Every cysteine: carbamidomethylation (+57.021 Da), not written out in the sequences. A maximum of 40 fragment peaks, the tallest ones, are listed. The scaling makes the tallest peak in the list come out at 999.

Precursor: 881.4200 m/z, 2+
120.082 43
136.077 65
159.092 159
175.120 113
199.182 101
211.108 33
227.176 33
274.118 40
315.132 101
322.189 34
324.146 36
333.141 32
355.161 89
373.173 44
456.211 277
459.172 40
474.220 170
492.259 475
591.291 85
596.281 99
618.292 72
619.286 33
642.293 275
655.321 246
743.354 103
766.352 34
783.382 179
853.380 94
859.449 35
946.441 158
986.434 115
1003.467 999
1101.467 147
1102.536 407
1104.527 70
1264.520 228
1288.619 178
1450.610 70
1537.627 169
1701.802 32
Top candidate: [Acetyl]-VSSGTWVGYQYPGYR
Confidence: 99%
PTMs: acetylation on the N-terminus
Chemical formula: C82H112N20O24
Calculated mass: 1760.8158 Da
Share of listed intensity explained: 71%
Bond coverage: 9 of 14
From protein: Beta-crystallin B1 (CRYBB1, P53674)
Protein positions: 188-202
Order not shown by the fragments: V1-G4, P12-Y14
Ions assigned: {"136.08": "Imm-Y", "159.09": "Imm-W", "175.12": "y1", "211.11": "b2-H2O", "333.14": "int. SSGT", "355.16": "b4-H2O", "373.17": "b4", "456.21": "b5-H2O", "474.22": "b5", "492.26": "y4", "642.29": "b6-H2O", "655.32": "y5", "766.35": "y6-NH3", "783.38": "y6", "946.44": "y7", "986.43": "y8-NH3", "1003.47": "y8", "1102.54": "y9", "1288.62": "y10"}

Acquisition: Sampled organism(s): Homo sapiens. Digestion: trypsin. How were the ions fragmented? By HCD.